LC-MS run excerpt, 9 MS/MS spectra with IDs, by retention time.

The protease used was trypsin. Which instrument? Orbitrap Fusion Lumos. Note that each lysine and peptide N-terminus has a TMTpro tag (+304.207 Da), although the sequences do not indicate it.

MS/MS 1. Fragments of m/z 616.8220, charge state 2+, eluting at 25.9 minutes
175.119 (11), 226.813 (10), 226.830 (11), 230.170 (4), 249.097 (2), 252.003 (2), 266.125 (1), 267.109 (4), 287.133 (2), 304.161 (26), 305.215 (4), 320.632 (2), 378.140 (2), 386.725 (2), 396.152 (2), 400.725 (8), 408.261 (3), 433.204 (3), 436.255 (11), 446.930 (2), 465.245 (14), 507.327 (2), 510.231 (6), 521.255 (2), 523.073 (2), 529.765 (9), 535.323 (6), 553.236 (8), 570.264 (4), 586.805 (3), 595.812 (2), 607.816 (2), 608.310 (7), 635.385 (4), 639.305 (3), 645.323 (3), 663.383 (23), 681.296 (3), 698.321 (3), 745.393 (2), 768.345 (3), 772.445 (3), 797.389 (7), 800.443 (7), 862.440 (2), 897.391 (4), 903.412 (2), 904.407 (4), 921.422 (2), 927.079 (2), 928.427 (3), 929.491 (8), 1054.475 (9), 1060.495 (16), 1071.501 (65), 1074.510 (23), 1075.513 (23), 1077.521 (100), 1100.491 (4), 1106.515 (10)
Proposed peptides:
- MVQHEER, probability 99%
Share of listed intensity explained: 36%; Measured neutral mass: 1231.629 Da
Ion assignments:
304.161  y2
663.383  b3
465.245  b5^2
175.119  y1
436.255  b1
529.765  b6^2
929.491  b5
553.236  y4-NH3
400.725  b4^2
797.389  y6
800.443  b4
608.310  prec-NH3^2
535.323  b2
570.264  y4
305.215  intact tag
635.385  a3
681.296  y5-NH3
698.321  y5
772.445  a4
408.261  a1
433.204  y3
287.133  y2-NH3
607.816  prec-H2O^2
378.140  internal HEE-H2O
521.255  b6-NH3^2
507.327  a2
396.152  internal HEE

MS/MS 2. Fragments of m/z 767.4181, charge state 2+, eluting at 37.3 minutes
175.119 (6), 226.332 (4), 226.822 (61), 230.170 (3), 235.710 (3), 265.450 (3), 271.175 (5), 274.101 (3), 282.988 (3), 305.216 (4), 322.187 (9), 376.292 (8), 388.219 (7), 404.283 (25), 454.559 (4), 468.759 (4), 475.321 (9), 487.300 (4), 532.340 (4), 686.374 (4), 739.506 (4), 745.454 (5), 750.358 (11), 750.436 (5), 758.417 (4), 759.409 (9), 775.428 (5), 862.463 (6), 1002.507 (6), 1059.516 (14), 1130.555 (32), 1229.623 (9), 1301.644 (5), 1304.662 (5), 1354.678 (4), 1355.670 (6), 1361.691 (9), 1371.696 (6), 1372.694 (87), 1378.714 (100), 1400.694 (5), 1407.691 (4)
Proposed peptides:
- VAGGGESGQAGAIR, probability 99%
Share of listed intensity explained: 29%; Protein: Small ribosomal subunit protein uS9 (rpsI, Q6MQH4); Measured neutral mass: 1532.822 Da
Ion assignments:
1130.555  y13
404.283  b1
1059.516  y12
759.409  y8
475.321  b2
1229.623  b12-NH3
376.292  a1
862.463  b7
175.119  y1
1002.507  y11
775.428  b6
271.175  y2-NH3
758.417  prec-H2O^2
487.300  y5
305.216  intact tag
532.340  b3

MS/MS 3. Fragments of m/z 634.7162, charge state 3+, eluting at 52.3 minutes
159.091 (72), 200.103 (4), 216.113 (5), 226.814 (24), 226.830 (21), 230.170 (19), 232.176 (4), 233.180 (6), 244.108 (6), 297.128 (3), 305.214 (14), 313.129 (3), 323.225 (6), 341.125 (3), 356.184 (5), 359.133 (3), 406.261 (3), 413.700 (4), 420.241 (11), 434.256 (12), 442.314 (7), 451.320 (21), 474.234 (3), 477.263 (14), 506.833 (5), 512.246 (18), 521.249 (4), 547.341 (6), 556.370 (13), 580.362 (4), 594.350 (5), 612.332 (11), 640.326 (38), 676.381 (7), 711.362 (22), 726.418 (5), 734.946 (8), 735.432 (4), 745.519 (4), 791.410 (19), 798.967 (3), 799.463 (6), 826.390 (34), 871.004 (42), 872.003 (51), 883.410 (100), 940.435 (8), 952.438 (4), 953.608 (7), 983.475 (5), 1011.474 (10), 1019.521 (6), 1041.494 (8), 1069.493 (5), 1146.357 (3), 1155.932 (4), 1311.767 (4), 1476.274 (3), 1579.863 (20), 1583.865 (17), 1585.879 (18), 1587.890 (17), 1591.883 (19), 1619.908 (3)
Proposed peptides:
- EIQ(deam)DVEKK, probability 90%
Share of listed intensity explained: 15%; Measured neutral mass: 1901.127 Da
Ion assignments:
451.320  y1
791.410  b4
305.214  intact tag
556.370  y4^2
434.256  b1
734.946  y7^2
676.381  b3
442.314  y2^2
547.341  b2
1019.521  b6
506.833  y3^2
726.418  b7^2
406.261  a1

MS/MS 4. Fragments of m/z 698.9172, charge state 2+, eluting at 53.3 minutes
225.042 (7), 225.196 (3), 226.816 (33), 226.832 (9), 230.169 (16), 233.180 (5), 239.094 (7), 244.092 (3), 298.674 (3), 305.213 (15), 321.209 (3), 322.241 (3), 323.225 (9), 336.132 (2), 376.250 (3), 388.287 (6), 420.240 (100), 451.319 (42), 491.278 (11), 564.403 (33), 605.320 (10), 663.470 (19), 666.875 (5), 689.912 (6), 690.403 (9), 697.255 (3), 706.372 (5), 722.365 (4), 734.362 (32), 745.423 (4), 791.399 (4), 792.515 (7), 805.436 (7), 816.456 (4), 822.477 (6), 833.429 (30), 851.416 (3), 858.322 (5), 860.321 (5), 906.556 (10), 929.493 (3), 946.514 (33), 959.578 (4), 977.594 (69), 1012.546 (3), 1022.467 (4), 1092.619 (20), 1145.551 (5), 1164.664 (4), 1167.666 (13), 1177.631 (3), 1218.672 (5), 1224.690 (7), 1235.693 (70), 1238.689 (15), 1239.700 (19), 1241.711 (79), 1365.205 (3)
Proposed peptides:
- N(deam)ANEVLK, probability 99%
Share of listed intensity explained: 53%; Protein: NADH dehydrogenase I chain G (nuoG, Q6MIR8); Measured neutral mass: 1395.820 Da
Ion assignments:
420.240  b1
977.594  y6
451.319  y1
946.514  b6
564.403  y2
734.362  b4
833.429  b5
663.470  y3
305.213  intact tag
491.278  b2
906.556  y5
605.320  b3
690.403  prec-NH3^2
792.515  y4
805.436  a5
689.912  prec-H2O^2
706.372  a4
959.578  y6-H2O
244.092  internal NE
929.493  b6-NH3

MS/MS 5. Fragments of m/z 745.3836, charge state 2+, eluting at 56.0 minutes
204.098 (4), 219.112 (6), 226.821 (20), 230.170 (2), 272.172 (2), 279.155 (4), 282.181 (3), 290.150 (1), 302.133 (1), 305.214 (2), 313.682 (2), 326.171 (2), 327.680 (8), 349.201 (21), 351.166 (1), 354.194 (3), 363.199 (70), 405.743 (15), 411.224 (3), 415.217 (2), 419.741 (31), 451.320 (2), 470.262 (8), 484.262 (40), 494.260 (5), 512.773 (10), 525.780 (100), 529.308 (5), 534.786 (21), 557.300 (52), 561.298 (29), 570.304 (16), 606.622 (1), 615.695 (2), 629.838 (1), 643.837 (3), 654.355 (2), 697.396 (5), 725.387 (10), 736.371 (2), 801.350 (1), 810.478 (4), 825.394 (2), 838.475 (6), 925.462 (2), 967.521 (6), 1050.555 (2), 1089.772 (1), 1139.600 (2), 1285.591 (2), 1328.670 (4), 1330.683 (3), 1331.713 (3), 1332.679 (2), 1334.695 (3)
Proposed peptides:
- DHPAIETAFAN, probability 99%
Share of listed intensity explained: 64%; Protein: Large ribosomal subunit protein uL10 (rplJ, Q6MJ05); Measured neutral mass: 1488.753 Da
Ion assignments:
525.780  b7-H2O^2
557.300  b2
484.262  b6^2
419.741  b5^2
561.298  b8-H2O^2
534.786  b7^2
570.304  b8^2
725.387  b4
219.112  internal AF
838.475  b5
967.521  b6
529.308  a2
697.396  a4
204.098  y2
810.478  a5
643.837  b9^2
411.224  internal PAIE
282.181  internal PAI
1139.600  b8
305.214  intact tag
1050.555  b7-H2O
654.355  b3
415.217  internal AIET
351.166  y3
302.133  internal ETA
290.150  internal AFA

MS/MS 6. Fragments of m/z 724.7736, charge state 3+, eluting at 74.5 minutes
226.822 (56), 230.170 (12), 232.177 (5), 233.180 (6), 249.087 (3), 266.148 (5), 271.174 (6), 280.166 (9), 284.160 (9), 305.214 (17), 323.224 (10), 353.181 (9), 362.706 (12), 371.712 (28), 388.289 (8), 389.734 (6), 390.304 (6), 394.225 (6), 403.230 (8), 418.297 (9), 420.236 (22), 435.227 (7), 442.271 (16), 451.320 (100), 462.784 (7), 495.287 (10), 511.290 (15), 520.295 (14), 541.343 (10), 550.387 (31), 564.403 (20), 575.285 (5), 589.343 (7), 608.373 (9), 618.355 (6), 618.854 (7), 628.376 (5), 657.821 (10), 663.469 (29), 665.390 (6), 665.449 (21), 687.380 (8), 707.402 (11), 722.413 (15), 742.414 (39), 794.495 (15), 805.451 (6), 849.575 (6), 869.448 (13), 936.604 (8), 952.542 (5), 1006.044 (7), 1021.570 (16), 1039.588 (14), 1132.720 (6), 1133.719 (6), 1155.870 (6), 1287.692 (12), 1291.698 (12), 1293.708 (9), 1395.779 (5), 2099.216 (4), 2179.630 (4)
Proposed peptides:
- HVSNPLSPVSSVLVK isolated at M+1, probability 99%
Share of listed intensity explained: 53%; Protein: EF-hand domain-containing protein (Bd2723, Q6MJP7); Measured neutral mass: 2171.299 Da (M+1 peak)
Ion assignments:
451.320  y1
742.414  b4
550.387  y2
663.469  y3
371.712  b4^2
420.236  b5^2
305.214  intact tag
1021.570  b7-H2O
442.271  b1
511.290  b7-H2O^2
1039.588  b7
520.295  b7^2
362.706  b4-H2O^2
541.343  b2
284.160  internal SPV
936.604  y6
618.854  b9^2 isotope
271.174  b2^2
1133.719  y8 isotope
1132.720  y8
618.355  b9^2
849.575  y5
952.542  b6
266.148  internal SPV-H2O
628.376  b3

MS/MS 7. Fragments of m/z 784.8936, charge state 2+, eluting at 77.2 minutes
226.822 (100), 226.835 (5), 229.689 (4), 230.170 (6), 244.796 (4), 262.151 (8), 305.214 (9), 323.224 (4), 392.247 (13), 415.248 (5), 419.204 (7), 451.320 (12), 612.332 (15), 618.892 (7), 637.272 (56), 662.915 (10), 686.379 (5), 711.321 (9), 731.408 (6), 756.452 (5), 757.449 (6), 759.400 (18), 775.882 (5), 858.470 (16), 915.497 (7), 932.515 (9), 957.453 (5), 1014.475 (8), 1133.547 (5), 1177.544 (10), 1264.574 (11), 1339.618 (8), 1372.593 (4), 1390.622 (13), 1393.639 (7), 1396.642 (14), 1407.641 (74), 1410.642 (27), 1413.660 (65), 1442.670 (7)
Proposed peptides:
- SYGFVGW(diox)NFR, probability 90%
Share of listed intensity explained: 30%; Protein: ABC-type Dipeptide transport protein, periplasmic (dppA, Q6MQU9); Measured neutral mass: 1567.773 Da
Ion assignments:
637.272  y4-NH3
759.400  b4
858.470  b5
612.332  b3
392.247  b1
1177.544  y9
305.214  intact tag
711.321  y5
1014.475  y8
419.204  y3-NH3
915.497  b6
731.408  a4
775.882  prec-H2O^2
957.453  y7

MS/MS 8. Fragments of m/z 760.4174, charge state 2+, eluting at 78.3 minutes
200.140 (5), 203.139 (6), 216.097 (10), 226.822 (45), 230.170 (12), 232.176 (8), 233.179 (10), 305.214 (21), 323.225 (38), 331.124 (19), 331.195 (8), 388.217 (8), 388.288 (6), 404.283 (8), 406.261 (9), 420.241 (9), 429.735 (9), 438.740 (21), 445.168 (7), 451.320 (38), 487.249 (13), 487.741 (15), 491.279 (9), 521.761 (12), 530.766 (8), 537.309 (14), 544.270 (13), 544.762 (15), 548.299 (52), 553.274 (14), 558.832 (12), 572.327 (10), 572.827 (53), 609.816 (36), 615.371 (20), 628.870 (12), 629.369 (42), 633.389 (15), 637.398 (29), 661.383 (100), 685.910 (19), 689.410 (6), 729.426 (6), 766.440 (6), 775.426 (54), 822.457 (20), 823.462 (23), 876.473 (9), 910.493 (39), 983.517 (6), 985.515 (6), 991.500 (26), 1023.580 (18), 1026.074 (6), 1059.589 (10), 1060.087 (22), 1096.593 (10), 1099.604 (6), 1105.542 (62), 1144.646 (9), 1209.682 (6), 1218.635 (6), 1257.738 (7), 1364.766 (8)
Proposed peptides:
- DAGINTDNIVAL, probability 99%
Share of listed intensity explained: 33%; Measured neutral mass: 1518.820 Da
Ion assignments:
661.383  b4
1105.542  b8
775.426  b5
548.299  b3
991.500  b7
305.214  intact tag
331.124  internal NTD
633.389  a4
420.241  b1
876.473  b6
491.279  b2
445.168  internal NTDN
203.139  y2
1218.635  b9

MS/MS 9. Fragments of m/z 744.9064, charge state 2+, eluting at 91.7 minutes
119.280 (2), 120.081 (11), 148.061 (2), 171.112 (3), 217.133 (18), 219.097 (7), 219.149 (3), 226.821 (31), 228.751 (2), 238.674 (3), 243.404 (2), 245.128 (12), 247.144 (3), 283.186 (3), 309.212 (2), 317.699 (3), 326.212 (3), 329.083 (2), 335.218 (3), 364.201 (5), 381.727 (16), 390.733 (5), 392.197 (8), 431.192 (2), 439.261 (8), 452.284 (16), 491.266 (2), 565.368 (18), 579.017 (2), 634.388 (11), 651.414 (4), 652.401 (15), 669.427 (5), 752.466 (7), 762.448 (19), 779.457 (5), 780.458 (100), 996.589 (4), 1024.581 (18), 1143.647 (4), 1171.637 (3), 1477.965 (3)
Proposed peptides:
- FLSQPFFVAE, probability 99%
Share of listed intensity explained: 70%; Protein: ATP synthase subunit beta (atpD, Q6MGM7); Measured neutral mass: 1487.798 Da
Ion assignments:
780.458  b4
762.448  b4-H2O
217.133  internal PF-CO
1024.581  b6
565.368  b2
452.284  b1
652.401  b3
245.128  internal PF
634.388  b3-H2O
120.081  Imm-F
392.197  internal PFF
219.097  y2
752.466  a4
996.589  a6
219.149  internal FV-CO
171.112  internal VA
247.144  internal FV
491.266  internal PFFV
148.061  y1